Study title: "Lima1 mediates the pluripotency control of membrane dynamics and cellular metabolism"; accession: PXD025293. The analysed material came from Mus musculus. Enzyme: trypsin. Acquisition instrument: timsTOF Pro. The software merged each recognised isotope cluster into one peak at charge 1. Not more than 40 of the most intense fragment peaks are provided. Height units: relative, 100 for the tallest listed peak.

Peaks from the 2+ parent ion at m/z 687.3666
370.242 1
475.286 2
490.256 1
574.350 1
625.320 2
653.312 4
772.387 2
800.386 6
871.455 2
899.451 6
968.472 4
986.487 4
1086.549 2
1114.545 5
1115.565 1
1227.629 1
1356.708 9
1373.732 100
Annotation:
  370.242 y3-H2O+
  475.286 y4+
  490.256 b3+
  574.350 y5+
  625.320 a4+
  653.312 b4+
  772.387 a5+
  800.386 b5+
  871.455 a6+
  899.451 b6+
  968.472 b7-H2O+
  986.487 b7+
  1086.549 a8+
  1114.545 b8+
  1227.629 b9+
  1373.732 precursor+
Proposed peptide: RFWYFVSQLK (fairly high)
Chemical formula: C69H96N16O14
Cleavages seen: 7 of 9
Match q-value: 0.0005
Precursor neutral mass: 1372.719 Da
Termini: one end was not made by the enzyme